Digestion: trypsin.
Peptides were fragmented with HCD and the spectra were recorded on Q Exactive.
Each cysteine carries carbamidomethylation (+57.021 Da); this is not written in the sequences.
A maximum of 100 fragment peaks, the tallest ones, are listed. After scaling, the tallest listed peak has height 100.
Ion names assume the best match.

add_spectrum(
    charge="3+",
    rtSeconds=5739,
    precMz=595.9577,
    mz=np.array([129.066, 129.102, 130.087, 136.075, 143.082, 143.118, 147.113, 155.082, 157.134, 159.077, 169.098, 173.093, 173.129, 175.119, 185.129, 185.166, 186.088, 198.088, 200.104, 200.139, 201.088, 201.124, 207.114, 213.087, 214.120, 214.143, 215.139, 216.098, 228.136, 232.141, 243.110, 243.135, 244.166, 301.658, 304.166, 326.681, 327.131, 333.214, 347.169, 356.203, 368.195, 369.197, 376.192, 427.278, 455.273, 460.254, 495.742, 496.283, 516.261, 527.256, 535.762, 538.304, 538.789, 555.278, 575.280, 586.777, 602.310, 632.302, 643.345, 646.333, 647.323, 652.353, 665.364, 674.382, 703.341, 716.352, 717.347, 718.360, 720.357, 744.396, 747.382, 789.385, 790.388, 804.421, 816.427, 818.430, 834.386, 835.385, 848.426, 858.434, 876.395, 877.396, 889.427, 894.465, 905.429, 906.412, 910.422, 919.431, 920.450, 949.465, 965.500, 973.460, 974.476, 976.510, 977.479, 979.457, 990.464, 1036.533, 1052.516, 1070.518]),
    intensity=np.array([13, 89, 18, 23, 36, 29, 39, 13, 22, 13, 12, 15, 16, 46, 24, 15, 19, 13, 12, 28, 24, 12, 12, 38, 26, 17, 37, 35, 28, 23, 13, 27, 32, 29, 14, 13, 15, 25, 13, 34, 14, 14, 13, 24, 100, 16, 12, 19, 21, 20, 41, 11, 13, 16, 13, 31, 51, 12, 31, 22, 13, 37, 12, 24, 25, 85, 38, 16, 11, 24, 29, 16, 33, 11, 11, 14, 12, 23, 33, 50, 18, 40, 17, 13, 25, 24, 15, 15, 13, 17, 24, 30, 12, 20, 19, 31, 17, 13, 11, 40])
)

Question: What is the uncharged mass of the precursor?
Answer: Using (m/z − 1.00728) × 3, the mass is 1784.851 Da.

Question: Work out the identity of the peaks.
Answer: y1 = 147.113, y3 = 333.214, y5 = 643.345, y6 = 744.396, y7 = 858.434, y8 = 973.460, y9 = 1070.518, y9++ = 535.762, b3 = 356.203, b4 = 455.273, b5 = 602.310, b5++ = 301.658, b6 = 716.352, y1-H2O = 129.102, y1-NH3 = 130.087, b6-CH4SO = 652.353, b8-H2O = 910.422, a4 = 427.278, int(NPD) = 327.131, imm(Y) = 136.075

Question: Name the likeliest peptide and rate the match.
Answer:
- RQAVM(ox)NPDNTFYSVK, confident

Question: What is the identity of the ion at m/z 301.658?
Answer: At m/z 301.658: b5++, corresponding to the first 5 residues (RQAVM), charge 2+.

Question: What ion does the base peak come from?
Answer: Identity of m/z 455.273: b4 - the first 4 residues (RQAV), charge 1+.